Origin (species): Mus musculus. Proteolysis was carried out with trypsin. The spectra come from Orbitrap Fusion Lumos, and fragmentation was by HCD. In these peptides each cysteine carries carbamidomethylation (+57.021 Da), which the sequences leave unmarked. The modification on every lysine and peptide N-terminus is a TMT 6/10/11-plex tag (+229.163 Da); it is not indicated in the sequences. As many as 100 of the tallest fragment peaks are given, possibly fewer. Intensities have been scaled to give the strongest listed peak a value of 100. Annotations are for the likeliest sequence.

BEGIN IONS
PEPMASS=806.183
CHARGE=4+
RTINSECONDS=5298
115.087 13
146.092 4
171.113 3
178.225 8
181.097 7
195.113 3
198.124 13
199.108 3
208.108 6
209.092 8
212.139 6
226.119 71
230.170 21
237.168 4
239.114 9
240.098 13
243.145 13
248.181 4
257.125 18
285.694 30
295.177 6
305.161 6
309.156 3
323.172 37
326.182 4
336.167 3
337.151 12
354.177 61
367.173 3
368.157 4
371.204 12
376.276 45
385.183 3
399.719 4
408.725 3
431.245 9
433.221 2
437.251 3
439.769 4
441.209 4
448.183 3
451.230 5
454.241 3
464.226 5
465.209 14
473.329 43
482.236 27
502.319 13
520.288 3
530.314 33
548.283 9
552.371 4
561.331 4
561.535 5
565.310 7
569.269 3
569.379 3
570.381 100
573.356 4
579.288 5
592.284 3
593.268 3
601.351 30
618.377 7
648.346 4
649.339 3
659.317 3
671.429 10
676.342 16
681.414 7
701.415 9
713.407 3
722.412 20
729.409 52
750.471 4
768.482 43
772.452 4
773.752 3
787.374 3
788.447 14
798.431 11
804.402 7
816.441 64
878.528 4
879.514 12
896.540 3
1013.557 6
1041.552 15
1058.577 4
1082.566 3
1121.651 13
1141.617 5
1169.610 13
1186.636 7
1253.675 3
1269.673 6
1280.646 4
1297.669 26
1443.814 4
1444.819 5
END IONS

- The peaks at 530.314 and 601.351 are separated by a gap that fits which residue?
  They sit 71.037 apart, and that matches alanine (A) (residue mass 71.037).

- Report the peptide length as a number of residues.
  A total of 26 residues.

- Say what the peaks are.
  376.276 is y1 +K; 473.329 is y2 +P; 237.168 is y2²⁺; 570.381 is y3 +P; 285.694 is y3²⁺; 671.429 is y4 +T; 768.482 is y5 +P; 896.540 is y6 +Q; 1121.651 is y8 +PQ; 561.331 is y8²⁺; 1443.814 is y11 +PPQ; 722.412 is y11²⁺; 431.245 is b3 +GSG; 530.314 is b4 +V; 601.351 is b5 +A; 729.409 is b6 +Q; 816.441 is b7 +S; 1041.552 is b9 +PQ; 1169.610 is b10 +Q; 1297.669 is b11 +Q; 552.371 is y3-H2O; 750.471 is y5-H2O; 878.528 is y6-H2O; 879.514 is y6-NH3; 439.769 is y6-H2O²⁺; 713.407 is y11-H2O²⁺; 1082.566 is y17-NH3²⁺; 798.431 is b7-H2O; 1280.646 is b11-NH3; 502.319 is a4; 573.356 is a5; 701.415 is a6; 788.447 is a7; 1013.557 is a9; 1141.617 is a10; 1269.673 is a11; 171.113 is internal-VA; 181.097 is internal-PT-H2O; 195.113 is internal-PP; 198.124 is internal-PQ-CO; 199.108 is internal-PT; 226.119 is internal-PQ; 257.125 is internal-QQ; 323.172 is internal-QPP; 354.177 is internal-PQQ; 385.183 is internal-QQQ; 441.209 is internal-QSPQ; 451.230 is internal-QQPP; 482.236 is internal-PQQQ; 548.283 is internal-PPQPQ; 579.288 is internal-PQQQP; 676.342 is internal-PQQQPP; 230.170 is cleaved tag; 1444.819 is y11 M+1

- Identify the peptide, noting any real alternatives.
  GSGVAQSPQQQPQQQPPQPQQPTPPK
Assignment confidence: 99%
Could also be: n/a

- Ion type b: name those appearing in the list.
  b3, b4, b5, b6, b7, b9, b10 and b11.